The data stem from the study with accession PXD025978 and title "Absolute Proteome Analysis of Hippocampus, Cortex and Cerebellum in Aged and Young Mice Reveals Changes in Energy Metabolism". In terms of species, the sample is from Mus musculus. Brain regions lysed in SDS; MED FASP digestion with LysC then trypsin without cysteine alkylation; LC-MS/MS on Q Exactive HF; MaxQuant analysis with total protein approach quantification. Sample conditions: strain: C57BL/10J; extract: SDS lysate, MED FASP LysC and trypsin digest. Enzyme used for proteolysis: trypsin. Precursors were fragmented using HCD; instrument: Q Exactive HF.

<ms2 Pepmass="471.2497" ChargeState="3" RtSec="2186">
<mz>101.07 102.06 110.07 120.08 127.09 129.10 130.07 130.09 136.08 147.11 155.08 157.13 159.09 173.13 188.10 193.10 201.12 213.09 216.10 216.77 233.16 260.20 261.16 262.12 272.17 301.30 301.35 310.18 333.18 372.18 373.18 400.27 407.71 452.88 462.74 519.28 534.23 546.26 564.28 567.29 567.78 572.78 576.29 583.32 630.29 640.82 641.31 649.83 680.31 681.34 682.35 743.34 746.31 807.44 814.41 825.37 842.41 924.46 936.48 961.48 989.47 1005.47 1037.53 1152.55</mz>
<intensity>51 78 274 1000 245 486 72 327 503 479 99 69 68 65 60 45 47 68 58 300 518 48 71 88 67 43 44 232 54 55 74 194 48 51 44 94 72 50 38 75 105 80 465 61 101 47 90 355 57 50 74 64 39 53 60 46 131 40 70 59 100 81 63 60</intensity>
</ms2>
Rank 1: IFNTEQRNVYK
Reliability: 50%
Close rivals: LFNTEQRNVYK - 50%
Observed mass: 1410.727 Da
Labelled peaks (first sequence): 101.07 imm(Q); 102.06 imm(E); 120.08 imm(F); 129.10 y1-H2O; 130.09 y1-NH3; 136.08 imm(Y); 147.11 y1; 188.10 internal NT-CO; 216.10 internal NT; 233.16 a2; 261.16 b2; 262.12 internal FN; 310.18 y2; 519.28 y8 2+; 567.29 y9-H2O 2+; 567.78 y9-NH3 2+; 576.29 y9 2+; 640.82 y10-H2O 2+; 641.31 y10-NH3 2+; 649.83 y10 2+; 807.44 y6; 936.48 y7; 1037.53 y8